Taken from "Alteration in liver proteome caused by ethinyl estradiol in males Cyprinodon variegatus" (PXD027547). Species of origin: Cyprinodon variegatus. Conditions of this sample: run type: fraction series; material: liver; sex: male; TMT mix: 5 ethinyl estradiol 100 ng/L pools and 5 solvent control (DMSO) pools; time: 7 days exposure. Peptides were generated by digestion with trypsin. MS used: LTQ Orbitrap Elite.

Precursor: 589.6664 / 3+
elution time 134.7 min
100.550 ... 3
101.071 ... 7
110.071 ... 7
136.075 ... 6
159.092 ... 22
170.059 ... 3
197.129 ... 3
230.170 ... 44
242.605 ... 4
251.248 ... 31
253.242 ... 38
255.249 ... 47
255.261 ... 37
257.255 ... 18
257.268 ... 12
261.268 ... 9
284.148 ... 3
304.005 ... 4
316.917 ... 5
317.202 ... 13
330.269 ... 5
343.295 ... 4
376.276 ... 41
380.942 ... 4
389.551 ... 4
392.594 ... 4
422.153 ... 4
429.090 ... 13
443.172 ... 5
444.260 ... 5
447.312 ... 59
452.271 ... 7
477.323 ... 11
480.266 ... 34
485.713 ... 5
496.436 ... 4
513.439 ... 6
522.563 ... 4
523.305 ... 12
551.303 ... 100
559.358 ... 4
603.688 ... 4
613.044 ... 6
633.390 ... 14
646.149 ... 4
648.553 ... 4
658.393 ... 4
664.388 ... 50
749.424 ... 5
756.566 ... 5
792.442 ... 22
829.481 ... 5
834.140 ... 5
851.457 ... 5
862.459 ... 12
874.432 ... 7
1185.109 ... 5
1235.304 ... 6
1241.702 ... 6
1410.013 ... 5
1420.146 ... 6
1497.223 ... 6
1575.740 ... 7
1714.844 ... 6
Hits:
1) [+229.1629]-SYALQLNDWAK[+229.1629], probability 0.99
PTMs: a TMT 6/10/11-plex tag on the N-terminus and a TMT 6/10/11-plex tag on K11; Molecular formula: C76[13C]8H129N17[15N]2O22; Precursor mass error: +0.3 ppm; Explained intensity: 52%; Bonds covered: 9 of 10; Order not shown by the fragments: N7-D8
Peak assignments:
101.071 → Q immonium
136.075 → Y immonium
159.092 → W immonium
230.170 → cleaved tag
317.202 → b1
376.276 → y1
447.312 → y2
452.271 → a2
480.266 → b2
523.305 → a3
551.303 → b3
633.390 → y3
664.388 → b4
792.442 → b5
862.459 → y5